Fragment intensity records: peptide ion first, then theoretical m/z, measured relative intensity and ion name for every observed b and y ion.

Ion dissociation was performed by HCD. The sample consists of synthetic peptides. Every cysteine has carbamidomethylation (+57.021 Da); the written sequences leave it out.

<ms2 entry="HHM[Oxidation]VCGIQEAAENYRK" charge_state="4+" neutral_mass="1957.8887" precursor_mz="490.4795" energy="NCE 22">
<mz>211.584 261.118 275.125 290.664 341.133 355.185 369.644 370.160 390.704 393.839 407.879 422.160 426.186 426.222 466.277 480.230 513.252 521.229 554.773 562.264 580.320 590.255 604.935 611.315 625.774 639.826 681.260 709.363 719.841 738.281 769.375 780.400 851.365</mz>
<y>7 15 8 5 31 6 17 7 5 5 3 8 14 9 2 13 2 14 100 9 9 15 2 16 10 98 3 9 57 22 2 10 10</y>
<ion>"b3^2" "b4^2" "b2" "y4^2" "b5^2" "y5^2" "b6^2" "b9^3" "y6^2" "b10^3" "y10^3" "b3" "b7^2" "y7^2" "y3" "y12^3" "y13^3" "b4" "y9^2" "y14^3" "y4" "b10^2" "b15^3" "y10^2" "b11^2" "y11^2" "b5" "y5" "y12^2" "b6" "y13^2" "y6" "b7"</ion>
</ms2>

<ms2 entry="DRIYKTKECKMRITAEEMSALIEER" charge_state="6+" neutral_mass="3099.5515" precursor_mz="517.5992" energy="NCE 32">
<mz>175.119 272.135 273.648 304.162 330.190 433.204 453.264 546.288 548.283 597.800 608.659 632.338 659.372 661.848 675.352 718.366 727.368 730.409 762.046 791.057 805.419 809.068 814.736 1012.524 1077.046</mz>
<y>26 2 13 36 4 89 5 89 4 2 4 14 22 4 50 100 5 5 20 20 3 8 7 7 11</y>
<ion>"y1" "b2" "y4^2" "y2" "y5^2" "y3" "b7^2" "y4" "b4" "b9^2" "b14^3" "b15^3" "y5" "b10^2" "b16^3" "b17^3" "b11^2" "y6" "b18^3" "b19^3" "b12^2" "y20^3" "b20^3" "b16^2" "b17^2"</ion>
</ms2>

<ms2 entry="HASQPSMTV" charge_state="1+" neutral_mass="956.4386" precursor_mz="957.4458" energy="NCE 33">
<mz>209.103 219.134 296.135 424.194 534.259 608.279 739.319</mz>
<y>100 5 33 65 49 9 8</y>
<ion>"b2" "y2" "b3" "b4" "y5" "b6" "b7"</ion>
</ms2>

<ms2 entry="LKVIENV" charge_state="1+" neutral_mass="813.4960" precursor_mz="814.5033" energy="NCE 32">
<mz>118.086 232.129 242.186 341.255 361.172 454.339 474.256 573.324 583.381 697.424 701.419</mz>
<y>2 33 76 100 10 39 14 6 35 15 10</y>
<ion>"y1" "y2" "b2" "b3" "y3" "b4" "y4" "y5" "b5" "b6" "y6"</ion>
</ms2>

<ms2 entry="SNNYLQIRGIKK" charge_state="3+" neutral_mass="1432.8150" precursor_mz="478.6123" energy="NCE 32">
<mz>147.113 202.082 275.208 301.211 316.125 357.753 421.782 445.313 478.324 559.856 601.414 616.877 644.362 673.899 714.498 842.557 955.641 1118.704</mz>
<y>99 100 31 5 17 16 62 9 95 52 22 70 3 11 38 59 41 4</y>
<ion>"y1" "b2" "y2" "y5^2" "b3" "y6^2" "y7^2" "y4" "y8^2" "y9^2" "y5" "y10^2" "b11^2" "y11^2" "y6" "y7" "y8" "y9"</ion>
</ms2>

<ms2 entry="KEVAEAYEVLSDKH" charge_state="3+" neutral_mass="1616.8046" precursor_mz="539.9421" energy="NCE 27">
<mz>156.077 243.619 284.172 300.161 349.695 357.213 396.200 399.199 414.217 460.722 486.231 495.748 510.256 531.267 557.293 566.798 595.788 599.315 610.314 628.330 631.307 680.841 698.383 745.362 791.393 827.426 920.436 990.489 1019.504 1261.606</mz>
<y>68 4 23 35 26 8 10 12 10 14 77 10 5 10 19 5 10 100 4 77 18 27 57 23 45 23 90 10 37 5</y>
<ion>"y1" "y4^2" "y2" "y5^2" "y6^2" "b3" "b7^2" "y3" "y7^2" "b8^2" "y4" "y8^2" "b9^2" "y9^2" "b5" "b10^2" "y10^2" "y5" "b11^2" "b6" "y11^2" "y12^2" "y6" "y13^2" "b7" "y7" "b8" "y8" "b9" "y11"</ion>
</ms2>

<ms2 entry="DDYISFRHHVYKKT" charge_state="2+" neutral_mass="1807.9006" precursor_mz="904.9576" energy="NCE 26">
<mz>248.160 376.255 394.124 539.319 586.268 635.802 638.387 651.857 708.399 717.333 775.446 781.381 789.931 845.428 847.444 897.410 912.505 1034.469 1171.528 1270.596 1302.707 1433.660</mz>
<y>10 9 4 13 5 7 4 3 1 10 4 48 31 100 15 4 2 5 5 11 2 2</y>
<ion>"y2" "y3" "b3" "y4" "b9^2" "b10^2" "y5" "y10^2" "y11^2" "b11^2" "y6" "b12^2" "y12^2" "b13^2" "y13^2" "b7" "y7" "b8" "b9" "b10" "y10" "b11"</ion>
</ms2>

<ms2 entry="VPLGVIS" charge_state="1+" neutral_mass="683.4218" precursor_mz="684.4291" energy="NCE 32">
<mz>197.128 219.134 310.213 367.234 375.224 466.302 579.386 585.361</mz>
<y>23 6 10 100 2 62 25 21</y>
<ion>"b2" "y2" "b3" "b4" "y4" "b5" "b6" "y6"</ion>
</ms2>

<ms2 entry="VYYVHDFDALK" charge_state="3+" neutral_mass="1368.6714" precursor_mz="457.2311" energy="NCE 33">
<mz>147.113 260.197 263.139 331.234 423.211 426.202 446.261 472.745 554.277 593.329 635.809 708.356 845.415 944.484 1107.547</mz>
<y>43 13 14 22 100 3 6 29 21 16 15 30 40 15 2</y>
<ion>"y1" "y2" "b2" "y3" "y7^2" "b3" "y4" "y8^2" "y9^2" "y5" "y10^2" "y6" "y7" "y8" "y9"</ion>
</ms2>

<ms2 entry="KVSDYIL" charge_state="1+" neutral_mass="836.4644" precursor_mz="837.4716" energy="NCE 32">
<mz>228.171 245.186 315.203 430.230 593.293 610.308 706.377</mz>
<y>19 15 28 88 81 7 100</y>
<ion>"b2" "y2" "b3" "b4" "b5" "y5" "b6"</ion>
</ms2>